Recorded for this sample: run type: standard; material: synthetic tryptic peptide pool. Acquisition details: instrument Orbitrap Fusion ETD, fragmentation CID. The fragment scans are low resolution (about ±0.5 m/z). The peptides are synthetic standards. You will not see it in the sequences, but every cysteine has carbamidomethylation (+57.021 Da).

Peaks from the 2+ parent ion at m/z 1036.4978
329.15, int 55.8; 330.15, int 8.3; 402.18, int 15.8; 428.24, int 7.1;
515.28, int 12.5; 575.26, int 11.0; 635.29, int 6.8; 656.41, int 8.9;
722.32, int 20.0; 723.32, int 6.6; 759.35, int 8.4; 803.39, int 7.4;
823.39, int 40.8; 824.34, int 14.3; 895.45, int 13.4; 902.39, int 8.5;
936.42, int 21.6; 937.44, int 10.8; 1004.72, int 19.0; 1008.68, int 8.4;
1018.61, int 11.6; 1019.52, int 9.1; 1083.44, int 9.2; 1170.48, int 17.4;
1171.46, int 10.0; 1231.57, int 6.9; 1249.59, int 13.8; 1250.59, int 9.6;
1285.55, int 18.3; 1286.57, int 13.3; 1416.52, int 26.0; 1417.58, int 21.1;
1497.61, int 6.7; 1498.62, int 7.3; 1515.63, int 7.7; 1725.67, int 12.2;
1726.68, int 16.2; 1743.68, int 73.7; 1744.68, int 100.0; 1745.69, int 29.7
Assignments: {"y3 +PGR": 329.15, "y4 +V": 428.24, "y5 +M(ox)": 575.26, "y6 +M(ox)": 722.32, "y7 +T": 823.39, "y8 +L": 936.42, "y9 +F": 1083.44, "y10 +S": 1170.48, "y11 +D": 1285.55, "y12 +M": 1416.52, "y13 +V": 1515.63, "b7": 656.41, "b9 +MD": 902.39, "b12 +SFL": 1249.59, "b16": 1743.68, "y13-NH3": 1498.62, "b12-H2O": 1231.57, "b16-H2O": 1725.67, "a8": 759.35, "y6 iso1": 723.32, "y7 iso1": 824.34, "y8 iso1": 937.44, "y10 iso1": 1171.46, "b12 iso1": 1250.59, "y11 iso1": 1286.57, "y12 iso1": 1417.58}
Proposed peptide: LADVSAVMDSFLTM(ox)M(ox)VPGR
Match confidence: high
Modifications: oxidation on M14 and oxidation on M15 | Precursor error: +1.1 ppm | Cleavages seen: 11 of 18 | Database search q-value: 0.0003